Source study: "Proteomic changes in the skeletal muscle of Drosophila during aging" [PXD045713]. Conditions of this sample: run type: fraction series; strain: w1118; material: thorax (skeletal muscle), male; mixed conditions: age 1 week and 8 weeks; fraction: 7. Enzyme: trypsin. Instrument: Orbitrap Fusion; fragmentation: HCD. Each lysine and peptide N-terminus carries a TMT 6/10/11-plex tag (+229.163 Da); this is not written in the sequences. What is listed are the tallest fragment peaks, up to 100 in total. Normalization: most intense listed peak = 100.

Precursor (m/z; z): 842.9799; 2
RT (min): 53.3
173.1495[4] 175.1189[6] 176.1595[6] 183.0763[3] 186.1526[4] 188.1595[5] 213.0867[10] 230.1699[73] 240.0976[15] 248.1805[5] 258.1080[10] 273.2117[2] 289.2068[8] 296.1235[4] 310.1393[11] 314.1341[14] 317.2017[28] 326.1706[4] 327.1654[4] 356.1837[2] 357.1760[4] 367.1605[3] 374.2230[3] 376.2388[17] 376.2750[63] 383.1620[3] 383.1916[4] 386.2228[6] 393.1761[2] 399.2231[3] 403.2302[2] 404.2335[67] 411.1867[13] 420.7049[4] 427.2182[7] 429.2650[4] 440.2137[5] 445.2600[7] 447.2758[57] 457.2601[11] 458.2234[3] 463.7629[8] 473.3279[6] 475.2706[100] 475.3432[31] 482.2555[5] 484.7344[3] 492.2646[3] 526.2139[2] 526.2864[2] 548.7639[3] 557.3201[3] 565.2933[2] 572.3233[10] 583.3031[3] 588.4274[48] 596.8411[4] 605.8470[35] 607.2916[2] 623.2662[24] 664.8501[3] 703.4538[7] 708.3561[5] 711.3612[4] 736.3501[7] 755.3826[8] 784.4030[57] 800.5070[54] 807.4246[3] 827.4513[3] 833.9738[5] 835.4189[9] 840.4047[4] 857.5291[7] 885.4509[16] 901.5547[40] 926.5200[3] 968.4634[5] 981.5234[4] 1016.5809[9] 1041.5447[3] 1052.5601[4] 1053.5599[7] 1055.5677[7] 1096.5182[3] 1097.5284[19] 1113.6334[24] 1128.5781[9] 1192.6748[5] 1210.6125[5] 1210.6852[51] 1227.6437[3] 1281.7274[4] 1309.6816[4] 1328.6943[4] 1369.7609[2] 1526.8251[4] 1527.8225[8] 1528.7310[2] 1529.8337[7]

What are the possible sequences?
{"SSAPPDTPDIVK": "almost certain, 99%"}

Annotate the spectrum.
213.09 (int. PD), 230.17 (tag ion), 289.21 (a1), 296.12 (int. PDT-H2O), 310.14 (int. PPD), 314.13 (int. PDT), 317.20 (b1), 326.17 (int. PDI), 376.24 (a2), 376.28 (y1), 386.22 (b2-H2O), 404.23 (b2), 411.19 (int. PPDT), 427.22 (int. TPDI), 447.28 (a3), 457.26 (b3-H2O), 475.27 (b3), 475.34 (y2), 526.21 (int. PDTPD), 557.32 (y8++), 572.32 (b4), 588.43 (y3), 596.84 (y9-H2O++), 605.85 (y9++), 623.27 (int. PPDTPD), 703.45 (y4), 784.40 (b6), 800.51 (y5), 833.97 (parent-H2O++), 885.45 (b7), 901.55 (y6), 1016.58 (y7), 1097.53 (b9), 1113.63 (y8), 1192.67 (y9-H2O), 1210.61 (b10), 1210.69 (y9), 1281.73 (y10), 1309.68 (b11)

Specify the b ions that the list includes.
b1, b2, b3, b4, b6, b7, b9, b10 and b11.